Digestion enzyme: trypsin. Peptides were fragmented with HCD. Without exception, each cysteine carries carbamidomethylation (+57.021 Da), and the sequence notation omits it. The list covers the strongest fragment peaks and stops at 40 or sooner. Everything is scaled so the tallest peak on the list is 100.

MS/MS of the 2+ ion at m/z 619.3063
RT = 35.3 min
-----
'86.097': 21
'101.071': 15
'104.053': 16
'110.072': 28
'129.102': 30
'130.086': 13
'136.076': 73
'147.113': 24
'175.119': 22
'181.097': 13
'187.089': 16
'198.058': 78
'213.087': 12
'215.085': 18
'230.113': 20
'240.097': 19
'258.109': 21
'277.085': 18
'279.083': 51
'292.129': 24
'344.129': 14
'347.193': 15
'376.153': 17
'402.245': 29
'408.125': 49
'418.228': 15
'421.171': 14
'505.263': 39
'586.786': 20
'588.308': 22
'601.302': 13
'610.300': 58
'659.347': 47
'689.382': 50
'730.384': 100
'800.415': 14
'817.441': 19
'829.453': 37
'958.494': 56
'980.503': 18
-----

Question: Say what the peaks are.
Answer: y1 at 147.113, y3 at 347.193, y4 at 418.228, y5 at 505.263, y7 at 689.382, y8 at 817.441, y9 at 980.503, b2 at 258.109, b3 at 421.171, y1-H2O at 129.102, y1-NH3 at 130.086, y8-NH3 at 800.415, b2-H2O at 240.097, a1 at 101.071, a2 at 230.113, parent-H2O++ at 610.300, imm(L/I) at 86.097, imm(Y) at 136.076

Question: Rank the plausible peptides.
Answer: QEYQALSAAEK (prob. 99%)
Likely co-fragmented peptide: M[+15.9949]MEVAAADVQR (2+), giving y1 at 175.119, b2 at 279.083, y3 at 402.245, b3 at 408.125, y5 at 588.308, y6 at 659.347, y7 at 730.384, y8 at 829.453, y9 at 958.494